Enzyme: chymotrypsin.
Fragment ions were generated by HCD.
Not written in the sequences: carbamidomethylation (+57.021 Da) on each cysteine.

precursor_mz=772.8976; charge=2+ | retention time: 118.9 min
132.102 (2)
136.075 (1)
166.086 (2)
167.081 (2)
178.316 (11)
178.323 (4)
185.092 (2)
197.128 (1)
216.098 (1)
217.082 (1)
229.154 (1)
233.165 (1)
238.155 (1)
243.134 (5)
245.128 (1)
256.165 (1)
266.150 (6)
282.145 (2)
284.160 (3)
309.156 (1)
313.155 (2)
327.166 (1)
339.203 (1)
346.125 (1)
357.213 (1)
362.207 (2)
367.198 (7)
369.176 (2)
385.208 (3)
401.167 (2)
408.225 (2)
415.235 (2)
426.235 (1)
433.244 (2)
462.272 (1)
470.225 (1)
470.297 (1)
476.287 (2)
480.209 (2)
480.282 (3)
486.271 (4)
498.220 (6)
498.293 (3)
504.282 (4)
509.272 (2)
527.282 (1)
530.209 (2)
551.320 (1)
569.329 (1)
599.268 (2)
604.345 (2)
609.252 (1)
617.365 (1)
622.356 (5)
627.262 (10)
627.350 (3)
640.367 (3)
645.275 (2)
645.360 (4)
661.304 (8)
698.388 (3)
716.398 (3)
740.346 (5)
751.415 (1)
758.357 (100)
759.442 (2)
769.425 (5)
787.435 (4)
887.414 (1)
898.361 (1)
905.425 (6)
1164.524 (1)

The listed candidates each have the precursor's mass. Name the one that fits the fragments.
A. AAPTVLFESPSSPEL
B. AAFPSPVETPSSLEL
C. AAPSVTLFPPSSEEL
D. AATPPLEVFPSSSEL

Candidate C: AAPSVTLFPPSSEEL. Series b and y, matched ions: 1 for A, 1 for B, 9 for C and 2 for D.

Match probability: 99%
Peaks accounted for: y1 at 132.102, internal PS-H2O at 167.081, internal PS at 185.092, internal SE at 217.082, y2-H2O at 243.134, internal FP at 245.128, internal PSV-H2O at 266.150, internal PPS at 282.145, internal PSV at 284.160, b4-H2O at 309.156, b4 at 327.166, internal SEE at 346.125, internal TLF at 362.207, internal PPSS at 369.176, internal PSVT at 385.208, internal PSSE at 401.167, b5-H2O at 408.225, b5 at 426.235, internal PPSSE at 498.220, internal PSVTL at 498.293, b6-H2O at 509.272, b6 at 527.282, internal PSSEE at 530.209, b7-H2O at 622.356, internal PPSSEE at 627.262, b7 at 640.367, internal PSVTLF at 645.360, y6 at 661.304, y7-H2O at 740.346, y7 at 758.357, a8 at 759.442, b8-H2O at 769.425, b8 at 787.435, y8-H2O at 887.414, y8 at 905.425